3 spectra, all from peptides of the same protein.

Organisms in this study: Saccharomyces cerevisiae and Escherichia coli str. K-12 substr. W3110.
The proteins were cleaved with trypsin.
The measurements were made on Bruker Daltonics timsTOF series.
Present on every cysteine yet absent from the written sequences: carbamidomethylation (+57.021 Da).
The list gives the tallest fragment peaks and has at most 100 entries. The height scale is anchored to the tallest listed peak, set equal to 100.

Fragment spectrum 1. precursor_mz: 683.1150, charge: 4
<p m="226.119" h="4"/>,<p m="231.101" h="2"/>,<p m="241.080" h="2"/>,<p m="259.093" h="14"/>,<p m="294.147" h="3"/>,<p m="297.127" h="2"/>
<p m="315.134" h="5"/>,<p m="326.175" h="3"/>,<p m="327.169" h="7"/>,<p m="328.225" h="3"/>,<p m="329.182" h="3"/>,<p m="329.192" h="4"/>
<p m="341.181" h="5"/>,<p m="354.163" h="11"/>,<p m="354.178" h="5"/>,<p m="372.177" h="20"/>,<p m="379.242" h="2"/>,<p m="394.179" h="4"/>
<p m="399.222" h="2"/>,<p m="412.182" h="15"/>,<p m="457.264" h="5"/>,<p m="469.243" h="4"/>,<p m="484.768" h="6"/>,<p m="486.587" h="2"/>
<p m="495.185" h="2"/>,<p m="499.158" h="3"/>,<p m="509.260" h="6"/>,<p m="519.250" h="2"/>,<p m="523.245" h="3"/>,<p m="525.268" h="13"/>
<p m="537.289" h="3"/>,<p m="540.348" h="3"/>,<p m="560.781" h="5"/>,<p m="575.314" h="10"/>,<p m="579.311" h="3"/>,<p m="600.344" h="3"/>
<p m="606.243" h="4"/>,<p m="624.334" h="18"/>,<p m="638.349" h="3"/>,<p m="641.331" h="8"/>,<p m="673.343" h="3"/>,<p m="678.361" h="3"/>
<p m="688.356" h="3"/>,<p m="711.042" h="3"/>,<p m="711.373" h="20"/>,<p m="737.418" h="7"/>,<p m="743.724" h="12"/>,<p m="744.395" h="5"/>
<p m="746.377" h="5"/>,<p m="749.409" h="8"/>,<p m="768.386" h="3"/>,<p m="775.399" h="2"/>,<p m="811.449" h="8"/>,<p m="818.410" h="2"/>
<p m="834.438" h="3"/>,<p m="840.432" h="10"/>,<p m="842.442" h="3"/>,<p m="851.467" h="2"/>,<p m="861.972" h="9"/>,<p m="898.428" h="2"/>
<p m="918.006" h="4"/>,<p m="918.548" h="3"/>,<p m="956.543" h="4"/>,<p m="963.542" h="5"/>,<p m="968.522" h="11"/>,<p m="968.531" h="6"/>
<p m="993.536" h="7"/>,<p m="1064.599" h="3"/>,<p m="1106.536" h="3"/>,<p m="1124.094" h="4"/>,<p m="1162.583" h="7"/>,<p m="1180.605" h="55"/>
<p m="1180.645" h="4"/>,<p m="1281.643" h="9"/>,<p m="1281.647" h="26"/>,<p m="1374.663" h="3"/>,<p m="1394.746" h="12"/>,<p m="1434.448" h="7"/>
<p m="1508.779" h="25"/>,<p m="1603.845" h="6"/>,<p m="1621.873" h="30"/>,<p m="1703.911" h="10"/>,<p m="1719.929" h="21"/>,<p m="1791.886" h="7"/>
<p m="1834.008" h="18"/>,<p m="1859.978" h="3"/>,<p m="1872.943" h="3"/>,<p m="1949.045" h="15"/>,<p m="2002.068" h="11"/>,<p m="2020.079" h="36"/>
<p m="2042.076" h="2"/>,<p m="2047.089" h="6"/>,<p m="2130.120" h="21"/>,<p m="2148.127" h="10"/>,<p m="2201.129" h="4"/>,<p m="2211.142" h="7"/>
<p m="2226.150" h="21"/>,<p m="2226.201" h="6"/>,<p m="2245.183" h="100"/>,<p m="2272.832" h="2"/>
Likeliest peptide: EELIPQADLVINLTPDKQHSDVVR
Confidence: very strong, 99%
Could also be: none close
Matched peaks:
2245.183,y20
1180.605,y10
2020.079,y18
1621.873,y14
1281.647,y11
1508.779,y13
2130.120,y19-H2O
372.177,b3
624.334,int PQADLV
1834.008,y16
1949.045,y17
412.182,int PQAD
259.093,b2
525.268,int PQADL
1394.746,y12
2002.068,y18-H2O
354.163,b3-H2O
840.432,y7
2148.127,y19
1703.911,y15-NH3
575.314,y5
641.331,y11++
811.449,y14++
1162.583,y10-H2O
1603.845,y14-H2O
484.768,y8++
968.531,y8
746.377,y13-NH3++
341.181,int PDK
469.243,int PDKQ
226.119,int PQ
329.182,int NLT
231.101,a2
399.222,int ADLV
241.080,b2-H2O

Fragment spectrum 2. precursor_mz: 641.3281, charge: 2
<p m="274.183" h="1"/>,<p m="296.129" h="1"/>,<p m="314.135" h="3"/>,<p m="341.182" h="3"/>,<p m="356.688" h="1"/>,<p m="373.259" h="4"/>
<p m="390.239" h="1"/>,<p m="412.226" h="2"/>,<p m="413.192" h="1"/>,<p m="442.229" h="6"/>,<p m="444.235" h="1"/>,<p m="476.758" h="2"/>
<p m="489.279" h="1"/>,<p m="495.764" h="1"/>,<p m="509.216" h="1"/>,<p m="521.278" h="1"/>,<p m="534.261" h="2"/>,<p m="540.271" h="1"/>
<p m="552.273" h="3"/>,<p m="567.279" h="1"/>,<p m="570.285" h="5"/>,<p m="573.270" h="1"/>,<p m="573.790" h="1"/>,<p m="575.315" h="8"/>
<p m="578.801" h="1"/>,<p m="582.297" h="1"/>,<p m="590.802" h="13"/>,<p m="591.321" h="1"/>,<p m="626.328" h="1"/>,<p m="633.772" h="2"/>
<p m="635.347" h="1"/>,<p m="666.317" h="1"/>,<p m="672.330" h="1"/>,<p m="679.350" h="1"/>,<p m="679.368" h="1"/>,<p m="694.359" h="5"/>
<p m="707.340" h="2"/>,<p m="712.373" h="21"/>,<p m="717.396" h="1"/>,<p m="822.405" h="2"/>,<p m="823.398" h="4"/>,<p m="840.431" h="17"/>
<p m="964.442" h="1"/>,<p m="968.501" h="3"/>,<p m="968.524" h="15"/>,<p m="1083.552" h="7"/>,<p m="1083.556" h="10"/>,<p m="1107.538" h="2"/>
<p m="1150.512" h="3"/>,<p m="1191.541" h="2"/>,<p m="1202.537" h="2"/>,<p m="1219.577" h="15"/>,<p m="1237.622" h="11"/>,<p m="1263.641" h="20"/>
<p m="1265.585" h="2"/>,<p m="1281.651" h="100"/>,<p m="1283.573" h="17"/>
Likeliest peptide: TPDKQHSDVVR
Confidence: very strong, 99%
Could also be: none close
Matched peaks:
1281.651,parent
712.373,y6
840.431,y7
968.524,y8
590.802,y10++
1083.556,y9
575.315,y5
442.229,b4
694.359,y6-H2O
570.285,b5
373.259,y3
823.398,y7-NH3
314.135,b3
552.273,b5-H2O
341.182,int PDK
1107.538,b10
822.405,y7-H2O
707.340,b6
296.129,b3-H2O
582.297,y10-NH3++
274.183,y2
356.688,y6++
679.350,a6

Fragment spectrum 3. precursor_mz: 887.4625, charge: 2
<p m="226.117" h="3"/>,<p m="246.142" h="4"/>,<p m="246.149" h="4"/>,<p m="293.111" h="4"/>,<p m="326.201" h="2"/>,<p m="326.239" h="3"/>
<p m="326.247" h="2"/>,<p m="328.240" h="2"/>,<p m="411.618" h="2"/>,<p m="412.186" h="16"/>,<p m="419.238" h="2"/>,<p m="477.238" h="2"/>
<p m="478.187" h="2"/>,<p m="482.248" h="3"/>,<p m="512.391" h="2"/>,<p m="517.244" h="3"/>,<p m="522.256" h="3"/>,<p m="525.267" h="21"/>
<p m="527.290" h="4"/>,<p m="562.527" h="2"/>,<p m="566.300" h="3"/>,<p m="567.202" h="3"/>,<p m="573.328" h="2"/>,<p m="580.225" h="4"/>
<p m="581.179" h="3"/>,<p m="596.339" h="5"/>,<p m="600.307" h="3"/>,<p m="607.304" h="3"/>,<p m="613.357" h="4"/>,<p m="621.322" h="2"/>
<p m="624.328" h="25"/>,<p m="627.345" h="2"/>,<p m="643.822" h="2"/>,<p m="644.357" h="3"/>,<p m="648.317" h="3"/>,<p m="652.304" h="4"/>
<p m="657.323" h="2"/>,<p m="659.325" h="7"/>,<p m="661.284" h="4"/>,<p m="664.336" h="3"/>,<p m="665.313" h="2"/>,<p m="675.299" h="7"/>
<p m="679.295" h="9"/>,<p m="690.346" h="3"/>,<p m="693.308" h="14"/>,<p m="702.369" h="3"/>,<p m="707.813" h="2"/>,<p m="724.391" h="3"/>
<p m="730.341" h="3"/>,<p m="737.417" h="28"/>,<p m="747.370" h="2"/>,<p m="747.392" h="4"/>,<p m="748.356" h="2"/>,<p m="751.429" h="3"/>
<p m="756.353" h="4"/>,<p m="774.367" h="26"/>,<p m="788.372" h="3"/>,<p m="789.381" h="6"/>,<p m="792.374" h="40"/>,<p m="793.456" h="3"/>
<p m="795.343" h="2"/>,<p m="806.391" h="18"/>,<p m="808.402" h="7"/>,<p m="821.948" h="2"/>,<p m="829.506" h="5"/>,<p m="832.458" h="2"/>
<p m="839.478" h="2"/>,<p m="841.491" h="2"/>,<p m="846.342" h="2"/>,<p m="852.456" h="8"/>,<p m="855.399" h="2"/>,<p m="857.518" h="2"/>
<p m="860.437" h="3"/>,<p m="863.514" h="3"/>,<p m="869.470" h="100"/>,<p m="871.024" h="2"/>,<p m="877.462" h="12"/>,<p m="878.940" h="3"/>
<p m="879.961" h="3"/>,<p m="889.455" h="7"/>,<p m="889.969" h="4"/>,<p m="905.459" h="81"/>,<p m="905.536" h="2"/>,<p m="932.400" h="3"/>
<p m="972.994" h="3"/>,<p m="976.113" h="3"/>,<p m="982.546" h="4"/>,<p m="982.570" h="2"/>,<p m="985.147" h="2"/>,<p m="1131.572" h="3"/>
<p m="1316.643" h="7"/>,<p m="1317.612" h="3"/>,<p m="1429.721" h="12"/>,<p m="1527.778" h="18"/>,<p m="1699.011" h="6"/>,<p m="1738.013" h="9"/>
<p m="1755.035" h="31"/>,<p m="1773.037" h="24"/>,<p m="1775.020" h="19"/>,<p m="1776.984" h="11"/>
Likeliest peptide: VGTYEELIPQADLVIN
Confidence: very strong, 99%
Could also be: none close
Matched peaks:
869.470,y8
905.459,b8
792.374,b7
774.367,b7-H2O
624.328,int PQADLV
525.267,int PQADL
1429.721,b13
877.462,a8
679.295,b6
852.456,y8-NH3
1316.643,b12
982.546,y9
246.142,y2
661.284,b6-H2O
878.940,parent-NH3++
644.357,y6
573.328,y5
627.345,y6-NH3

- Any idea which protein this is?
  Ketol-acid reductoisomerase (NADP(+)) (ilvC, P05793, Escherichia coli).

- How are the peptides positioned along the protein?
  VGTYEELIPQADLVIN (89-104), EELIPQADLVINLTPDKQHSDVVR (93-116), TPDKQHSDVVR (106-116).

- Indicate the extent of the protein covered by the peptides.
  28 out of 491 residues (6%).